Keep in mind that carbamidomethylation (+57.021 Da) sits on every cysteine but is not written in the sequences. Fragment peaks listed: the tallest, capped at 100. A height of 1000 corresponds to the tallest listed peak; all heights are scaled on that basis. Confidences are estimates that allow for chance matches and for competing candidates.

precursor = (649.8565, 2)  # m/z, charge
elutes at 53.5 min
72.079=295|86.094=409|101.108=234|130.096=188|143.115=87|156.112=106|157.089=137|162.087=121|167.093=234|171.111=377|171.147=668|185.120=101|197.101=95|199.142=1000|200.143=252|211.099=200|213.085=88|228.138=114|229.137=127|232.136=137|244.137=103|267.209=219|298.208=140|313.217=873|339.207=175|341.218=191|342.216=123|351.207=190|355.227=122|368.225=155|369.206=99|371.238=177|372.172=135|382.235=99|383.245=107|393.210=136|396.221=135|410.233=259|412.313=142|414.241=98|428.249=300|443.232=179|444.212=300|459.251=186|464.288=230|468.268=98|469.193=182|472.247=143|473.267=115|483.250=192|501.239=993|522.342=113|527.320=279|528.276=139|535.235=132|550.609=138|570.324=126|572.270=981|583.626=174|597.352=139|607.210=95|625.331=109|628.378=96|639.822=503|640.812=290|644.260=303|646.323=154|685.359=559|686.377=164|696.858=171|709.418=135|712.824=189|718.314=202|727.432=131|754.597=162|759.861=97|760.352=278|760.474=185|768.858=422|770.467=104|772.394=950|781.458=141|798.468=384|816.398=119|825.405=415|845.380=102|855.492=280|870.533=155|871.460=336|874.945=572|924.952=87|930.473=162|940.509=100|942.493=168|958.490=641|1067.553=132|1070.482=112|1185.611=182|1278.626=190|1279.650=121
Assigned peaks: 232.14: y2 +GR; 444.21: y4 +PD; 501.24: y5 +G; 572.27: y6 +A; 685.36: y7 +L; 772.39: y8 +S; 871.46: y9 +V; 958.49: y10 +S; 1185.61: y13 +GGL; 171.11: b2 +IG; 228.14: b3 +G; 341.22: b4 +L; 428.25: b5 +S; 527.32: b6 +V; 727.43: b8 +SL; 798.47: b9 +A; 855.49: b10 +G; 1067.55: b12 +PD; 410.23: b5-H2O; 709.42: b8-H2O; 143.12: a2; 200.14: a3; 72.08: V immonium; 86.09: L/I immonium
Matches:
  IGGLSVSLAGPDGR (99%)
Modified residues: none; Elemental formula: C55H95N17O19; Theoretical neutral mass: 1297.6990 Da; Share of listed intensity explained: 37%; Cleavages seen: 11 of 13; Neutral mass: 1297.698 Da

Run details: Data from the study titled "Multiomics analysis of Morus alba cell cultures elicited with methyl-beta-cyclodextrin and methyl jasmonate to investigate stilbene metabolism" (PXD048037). The sample was taken from Morus alba. Conditions of this sample: material: suspension culture cells; extract: total protein, phenol extraction, tryptic digest. Digestion: trypsin. MS2 spectra: CID, acquired on 6550 iFunnel Q-TOF LC/MS.